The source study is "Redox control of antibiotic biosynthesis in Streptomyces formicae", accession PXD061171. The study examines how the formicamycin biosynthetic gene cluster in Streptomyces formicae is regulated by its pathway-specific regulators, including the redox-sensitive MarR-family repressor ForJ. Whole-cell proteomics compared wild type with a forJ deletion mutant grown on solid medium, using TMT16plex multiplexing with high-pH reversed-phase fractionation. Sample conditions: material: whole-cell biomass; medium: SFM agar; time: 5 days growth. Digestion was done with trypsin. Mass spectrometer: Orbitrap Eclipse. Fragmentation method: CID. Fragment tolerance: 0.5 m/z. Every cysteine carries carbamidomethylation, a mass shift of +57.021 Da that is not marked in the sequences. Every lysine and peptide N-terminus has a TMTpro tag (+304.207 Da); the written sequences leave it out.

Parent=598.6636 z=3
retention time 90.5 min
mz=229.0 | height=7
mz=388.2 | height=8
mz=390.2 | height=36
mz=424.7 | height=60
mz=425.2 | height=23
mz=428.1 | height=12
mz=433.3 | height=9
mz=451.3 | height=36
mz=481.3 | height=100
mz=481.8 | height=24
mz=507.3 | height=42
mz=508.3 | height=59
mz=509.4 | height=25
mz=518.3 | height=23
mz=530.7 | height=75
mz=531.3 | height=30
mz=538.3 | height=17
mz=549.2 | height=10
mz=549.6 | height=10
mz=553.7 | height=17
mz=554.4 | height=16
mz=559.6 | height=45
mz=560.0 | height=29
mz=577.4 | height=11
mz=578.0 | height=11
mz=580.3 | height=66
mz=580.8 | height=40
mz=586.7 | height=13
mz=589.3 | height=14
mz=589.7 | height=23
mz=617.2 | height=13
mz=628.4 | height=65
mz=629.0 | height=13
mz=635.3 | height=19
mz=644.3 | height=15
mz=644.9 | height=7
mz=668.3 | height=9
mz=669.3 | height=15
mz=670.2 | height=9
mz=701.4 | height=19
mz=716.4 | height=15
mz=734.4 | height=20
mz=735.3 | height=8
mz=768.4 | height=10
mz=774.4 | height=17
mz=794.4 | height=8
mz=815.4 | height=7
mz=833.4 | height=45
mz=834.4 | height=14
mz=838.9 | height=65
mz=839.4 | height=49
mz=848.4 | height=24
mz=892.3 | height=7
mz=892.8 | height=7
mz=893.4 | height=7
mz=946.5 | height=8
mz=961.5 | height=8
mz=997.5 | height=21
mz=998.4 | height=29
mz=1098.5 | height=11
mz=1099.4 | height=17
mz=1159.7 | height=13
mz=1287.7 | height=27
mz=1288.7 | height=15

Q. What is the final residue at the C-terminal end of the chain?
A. Valine, written V.

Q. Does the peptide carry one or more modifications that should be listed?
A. No modifications to list.

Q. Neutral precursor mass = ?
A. Result 1792.969 Da; calc: (m/z − 1.00728) × 3.

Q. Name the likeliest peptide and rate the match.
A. GAPGNFIVVQPYEV
Confidence: 99%

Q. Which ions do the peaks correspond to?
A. 229.0 (y2-18), 433.3 (b2), 481.3 (b7^2), 507.3 (y4), 530.7 (b8^2), 580.3 (b9^2), 617.2 (y5-18), 635.3 (y5), 644.3 (b10^2), 701.4 (b5), 716.4 (y6-18), 734.4 (y6), 735.3 (y6+i), 774.4 (b12^2), 815.4 (y7-18), 833.4 (y7), 834.4 (y7+i), 838.9 (b13^2), 848.4 (b6), 946.5 (y8), 961.5 (b7), 1159.7 (b9), 1287.7 (b10), 1288.7 (b10+i)

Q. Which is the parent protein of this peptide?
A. DUF124 domain-containing protein (KY5_5316, A0A291QFS8), residues 563 to 576 (other genes whose proteins hold it: 1).

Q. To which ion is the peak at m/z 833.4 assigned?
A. The signal at m/z 833.4 corresponds to y7, namely the last 7 residues (VVQPYEV), charge 1+.

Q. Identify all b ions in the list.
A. b2, b5, b6, b7, b8, b9, b10, b12 and b13.